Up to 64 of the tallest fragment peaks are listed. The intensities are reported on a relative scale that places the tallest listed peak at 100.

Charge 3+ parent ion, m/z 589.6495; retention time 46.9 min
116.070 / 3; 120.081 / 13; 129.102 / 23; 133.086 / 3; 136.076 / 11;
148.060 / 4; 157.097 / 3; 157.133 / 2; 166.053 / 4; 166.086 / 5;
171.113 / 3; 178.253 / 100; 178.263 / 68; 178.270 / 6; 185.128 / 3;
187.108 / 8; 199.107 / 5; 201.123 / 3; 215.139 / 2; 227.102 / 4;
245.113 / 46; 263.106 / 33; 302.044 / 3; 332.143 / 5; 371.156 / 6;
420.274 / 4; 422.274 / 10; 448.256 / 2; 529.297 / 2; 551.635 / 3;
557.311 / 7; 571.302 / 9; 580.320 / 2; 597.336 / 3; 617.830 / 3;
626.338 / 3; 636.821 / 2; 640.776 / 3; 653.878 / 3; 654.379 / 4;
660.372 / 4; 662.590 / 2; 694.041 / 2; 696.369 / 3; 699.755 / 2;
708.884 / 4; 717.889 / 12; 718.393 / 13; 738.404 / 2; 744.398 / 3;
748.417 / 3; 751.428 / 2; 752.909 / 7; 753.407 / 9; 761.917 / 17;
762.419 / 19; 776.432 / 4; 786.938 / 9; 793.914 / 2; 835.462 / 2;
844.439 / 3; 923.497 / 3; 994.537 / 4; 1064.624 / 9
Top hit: KKELNYFAKALESPE (99%)
Molecular formula: C81H127N19O25
Calculated mass: 1765.9251 Da
Protein: Phosphoglycerate kinase 1 (PGK1, P00558)
Neutral mass: 1765.927 Da
Peak identities:
116.070 / 3 <?>; 120.081 / 13 <immonium F>; 129.102 / 23 <b2++>; 133.086 / 3 <?>; 136.076 / 11 <immonium Y>;
148.060 / 4 <y1>; 157.097 / 3 <?>; 157.133 / 2 <?>; 166.053 / 4 <?>; 166.086 / 5 <?>;
171.113 / 3 <?>; 178.253 / 100 <?>; 178.263 / 68 <?>; 178.270 / 6 <?>; 185.128 / 3 <?>;
187.108 / 8 <?>; 199.107 / 5 <?>; 201.123 / 3 <?>; 215.139 / 2 <?>; 227.102 / 4 <y2-H2O>;
245.113 / 46 <y2>; 263.106 / 33 <?>; 302.044 / 3 <?>; 332.143 / 5 <y3>; 371.156 / 6 <?>;
420.274 / 4 <?>; 422.274 / 10 <?>; 448.256 / 2 <?>; 529.297 / 2 <?>; 551.635 / 3 <?>;
557.311 / 7 <?>; 571.302 / 9 <?>; 580.320 / 2 <?>; 597.336 / 3 <b10++>; 617.830 / 3 <?>;
626.338 / 3 <?>; 636.821 / 2 <?>; 640.776 / 3 <?>; 653.878 / 3 <b11++>; 654.379 / 4 <b11++ isotope>;
660.372 / 4 <?>; 662.590 / 2 <?>; 694.041 / 2 <?>; 696.369 / 3 <?>; 699.755 / 2 <?>;
708.884 / 4 <?>; 717.889 / 12 <?>; 718.393 / 13 <b12++>; 738.404 / 2 <?>; 744.398 / 3 <?>;
748.417 / 3 <?>; 751.428 / 2 <?>; 752.909 / 7 <b13-H2O++>; 753.407 / 9 <b13-NH3++>; 761.917 / 17 <b13++>;
762.419 / 19 <b13++ isotope>; 776.432 / 4 <b6>; 786.938 / 9 <?>; 793.914 / 2 <?>; 835.462 / 2 <?>;
844.439 / 3 <y8>; 923.497 / 3 <b7>; 994.537 / 4 <b8>; 1064.624 / 9 <?>

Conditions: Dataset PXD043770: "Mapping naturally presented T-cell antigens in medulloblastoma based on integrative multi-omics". Species: Homo sapiens. Conditions of this sample: material: brain tumor tissue; clinical group: medulloblastoma; extract: HLA class II immunoprecipitation (Tü39 and L243). No protease step here; the peptides were measured undigested. Recorded with HCD fragmentation (instrument: Orbitrap Fusion Lumos).